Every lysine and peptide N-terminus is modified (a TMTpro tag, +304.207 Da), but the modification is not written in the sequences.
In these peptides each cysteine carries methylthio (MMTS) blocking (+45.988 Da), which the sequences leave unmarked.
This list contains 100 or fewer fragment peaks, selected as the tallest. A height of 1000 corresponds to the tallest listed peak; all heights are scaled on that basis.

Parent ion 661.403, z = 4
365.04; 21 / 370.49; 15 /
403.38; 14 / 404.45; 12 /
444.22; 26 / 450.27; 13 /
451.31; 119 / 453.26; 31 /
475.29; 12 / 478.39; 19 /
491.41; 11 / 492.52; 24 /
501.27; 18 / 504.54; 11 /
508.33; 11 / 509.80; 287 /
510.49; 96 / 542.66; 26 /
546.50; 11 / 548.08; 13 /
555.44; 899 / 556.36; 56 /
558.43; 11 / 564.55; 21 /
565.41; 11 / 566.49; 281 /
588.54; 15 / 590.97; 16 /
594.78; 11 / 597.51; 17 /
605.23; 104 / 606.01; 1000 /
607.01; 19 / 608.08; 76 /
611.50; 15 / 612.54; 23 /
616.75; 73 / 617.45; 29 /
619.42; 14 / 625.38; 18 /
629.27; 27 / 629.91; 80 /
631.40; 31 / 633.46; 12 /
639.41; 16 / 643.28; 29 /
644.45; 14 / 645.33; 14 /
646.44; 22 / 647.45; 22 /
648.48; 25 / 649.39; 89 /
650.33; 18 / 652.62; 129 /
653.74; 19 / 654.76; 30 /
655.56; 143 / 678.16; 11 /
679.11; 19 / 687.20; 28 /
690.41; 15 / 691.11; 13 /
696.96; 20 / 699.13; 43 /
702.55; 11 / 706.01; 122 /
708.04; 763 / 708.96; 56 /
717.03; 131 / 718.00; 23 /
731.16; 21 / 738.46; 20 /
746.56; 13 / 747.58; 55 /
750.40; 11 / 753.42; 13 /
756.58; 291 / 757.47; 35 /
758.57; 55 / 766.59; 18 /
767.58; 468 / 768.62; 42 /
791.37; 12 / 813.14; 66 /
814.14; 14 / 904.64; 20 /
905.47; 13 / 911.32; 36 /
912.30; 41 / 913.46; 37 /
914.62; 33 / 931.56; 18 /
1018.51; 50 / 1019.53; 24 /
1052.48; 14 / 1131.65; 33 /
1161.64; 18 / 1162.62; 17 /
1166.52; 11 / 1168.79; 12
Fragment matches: 451.31 = y1 +K, 555.44 = y4^2+ +PEK, 606.01 = y5^2+ +T, 655.56 = y6^2+ +V, 706.01 = y7^2+ +T, 756.58 = y8^2+ +T, 813.14 = y9^2+ +I, 1018.51 = b7, 509.80 = b7^2+, 1131.65 = b8 +I, 566.49 = b8^2+, 717.03 = b11^2+ +TTV, 767.58 = b12^2+ +T, 708.04 = b11-18^2+, 1019.53 = b7 13C
Ranked matches: {"GISQTNLITTVTPEKK": 0.99}
Elemental formula: C99[13C]21H207N23[15N]6O35 | Matched intensity: 67% | Cleavages seen: 7 of 15 | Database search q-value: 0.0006 | Protein match: Band 4.1-like protein 3 (EPB41L3, Q9Y2J2) | Position in protein: 458-473 | Neutral mass: 2641.583 Da

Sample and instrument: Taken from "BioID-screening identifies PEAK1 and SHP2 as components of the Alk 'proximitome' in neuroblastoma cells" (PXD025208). Source species: Homo sapiens. Sample conditions: strain: neuroblastoma cell line expressing inducible ALK-BirA*; material: cells; extract: streptavidin pull-down of biotinylated proteins. The protein sample was treated with trypsin for digestion. Data were collected with CID fragmentation on Orbitrap Fusion Lumos. Fragments were measured at unit resolution, so match them within 0.5 m/z.